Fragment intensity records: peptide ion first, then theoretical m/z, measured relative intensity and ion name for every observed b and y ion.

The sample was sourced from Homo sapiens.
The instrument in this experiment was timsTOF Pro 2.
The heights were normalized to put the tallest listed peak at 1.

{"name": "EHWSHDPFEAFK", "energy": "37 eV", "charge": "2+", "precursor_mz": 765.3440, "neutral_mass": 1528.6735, "peak_mz": [267.109,294.181,365.218,453.188,494.261,540.220,641.329,677.279,738.382,792.306,853.409,990.468,1077.500,1263.579], "abundance": [0.583,0.469,0.562,1.000,0.250,0.438,0.240,0.240,0.656,0.229,0.406,0.250,0.104,0.500], "assignment": ["b(2)","y(2)","y(3)","b(3)","y(4)","b(4)","y(5)","b(5)","y(6)","b(6)","y(7)","y(8)","y(9)","y(10)"]}

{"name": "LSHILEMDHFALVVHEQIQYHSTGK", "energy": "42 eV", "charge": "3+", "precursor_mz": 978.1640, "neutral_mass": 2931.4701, "peak_mz": [305.182,338.182,392.214,451.266,564.350,612.298,647.816,692.336,693.393,704.358,713.857,753.892,763.392,803.427,820.395,855.452,871.956,933.479,936.477,939.460,997.516,1000.507,1055.029,1120.549,1185.071,1223.588,1241.613], "abundance": [0.239,1.000,0.663,0.913,0.663,0.533,0.587,0.467,0.141,0.402,0.641,0.467,0.511,0.109,0.685,0.120,0.109,0.424,0.652,0.359,0.424,0.304,0.500,0.478,0.315,0.250,0.261], "assignment": ["y(3)","b(3)","y(4)","b(4)","b(5)","b(10)²⁺","b(11)²⁺","y(6)","b(6)","b(12)²⁺","y(12)²⁺","b(13)²⁺","y(13)²⁺","b(14)²⁺","y(7)","y(15)²⁺","b(15)²⁺","y(8)","b(16)²⁺","b(8)","y(17)²⁺","b(17)²⁺","y(18)²⁺","y(19)²⁺","y(20)²⁺","b(10)","y(21)²⁺"]}

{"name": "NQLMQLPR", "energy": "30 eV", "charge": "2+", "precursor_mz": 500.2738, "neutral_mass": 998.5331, "peak_mz": [243.109,272.172,356.193,385.256,513.314,615.292,644.355,757.439], "abundance": [0.506,1.000,0.517,0.472,0.663,0.540,1.000,0.629], "assignment": ["b(2)","y(2)","b(3)","y(3)","y(4)","b(5)","y(5)","y(6)"]}

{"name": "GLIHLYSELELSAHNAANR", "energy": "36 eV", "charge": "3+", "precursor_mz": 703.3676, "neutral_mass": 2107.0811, "peak_mz": [284.197,341.673,360.199,377.191,420.707,421.256,431.236,457.243,477.249,513.785,534.340,541.771,545.279,578.306,598.313,634.848,662.834,682.338,697.403,706.350,753.375,782.412,784.435,787.882,839.433,840.407,844.424,874.952,910.471,912.953,913.478,953.491,967.492,969.495,1026.562,1082.534,1155.604,1355.721], "abundance": [0.267,0.800,0.483,0.758,0.483,0.775,0.375,0.358,0.425,0.400,0.642,0.550,1.000,0.200,0.400,0.675,0.342,0.675,0.200,0.300,0.200,0.433,0.092,0.400,0.425,0.517,0.650,0.317,0.392,0.525,0.408,0.325,0.117,0.367,0.092,0.208,0.083,0.333], "assignment": ["b(3)","y(6)²⁺","y(3)","y(7)²⁺","y(8)²⁺","b(4)","y(4)","b(8)²⁺","y(9)²⁺","b(9)²⁺","b(5)","y(10)²⁺","y(5)","b(10)²⁺","y(11)²⁺","b(11)²⁺","y(12)²⁺","y(6)","b(6)","y(13)²⁺","y(7)","b(14)²⁺","b(7)","y(14)²⁺","b(15)²⁺","y(8)","y(15)²⁺","b(16)²⁺","b(17)²⁺","y(16)²⁺","b(8)","y(9)","b(18)²⁺","y(17)²⁺","b(9)","y(10)","b(10)","b(12)"]}

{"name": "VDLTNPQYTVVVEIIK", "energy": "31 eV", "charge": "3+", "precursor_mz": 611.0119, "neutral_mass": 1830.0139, "peak_mz": [215.103,260.197,328.187,350.734,373.281,429.234,502.324,543.277,596.353,601.392,640.330,644.879,700.460,768.389,799.529,900.576,931.452,1063.640], "abundance": [0.283,0.398,0.089,0.593,0.575,0.292,0.398,0.469,0.469,0.469,0.283,0.664,1.000,0.186,0.089,0.186,0.097,0.389], "assignment": ["b(2)","y(2)","b(3)","y(6)²⁺","y(3)","b(4)","y(4)","b(5)","y(10)²⁺","y(5)","b(6)","y(11)²⁺","y(6)","b(7)","y(7)","y(8)","b(8)","y(9)"]}

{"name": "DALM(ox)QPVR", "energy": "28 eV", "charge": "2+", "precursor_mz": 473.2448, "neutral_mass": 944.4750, "peak_mz": [274.187,300.155,371.240,447.191,499.299,646.334,759.418], "abundance": [0.175,0.138,1.000,0.175,0.582,0.553,0.232], "assignment": ["y(2)","b(3)","y(3)","b(4)","y(4)","y(5)","y(6)"]}

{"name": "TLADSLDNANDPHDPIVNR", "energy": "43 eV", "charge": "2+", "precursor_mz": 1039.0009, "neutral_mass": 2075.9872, "peak_mz": [488.235,598.367,830.389,947.506,1062.533], "abundance": [0.563,1.000,0.818,0.382,0.200], "assignment": ["b(5)","y(5)","b(8)","y(8)","y(9)"]}

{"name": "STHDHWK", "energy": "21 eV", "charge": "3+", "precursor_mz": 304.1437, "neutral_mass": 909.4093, "peak_mz": [289.620,326.146,333.192,361.672,382.659,412.196,441.173,470.251,578.232,585.278,722.337], "abundance": [0.402,0.120,0.587,1.000,0.728,0.728,0.522,0.467,0.511,0.924,0.250], "assignment": ["b(5)²⁺","b(3)","y(2)","y(5)²⁺","b(6)²⁺","y(6)²⁺","b(4)","y(3)","b(5)","y(4)","y(5)"]}

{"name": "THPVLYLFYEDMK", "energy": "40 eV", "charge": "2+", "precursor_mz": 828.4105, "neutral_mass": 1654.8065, "peak_mz": [239.114,278.153,336.167,393.180,435.235,522.223,548.319,685.286,711.382,824.466,832.355,945.439,1108.502,1134.598,1221.586,1263.641,1320.654,1378.668,1417.707], "abundance": [1.000,0.313,0.357,0.302,0.307,0.218,0.262,0.257,0.056,0.056,0.173,0.151,0.061,0.235,0.140,0.156,0.324,0.212,0.067], "assignment": ["b(2)","y(2)","b(3)","y(3)","b(4)","y(4)","b(5)","y(5)","b(6)","b(7)","y(6)","y(7)","y(8)","b(9)","y(9)","b(10)","y(10)","b(11)","y(11)"]}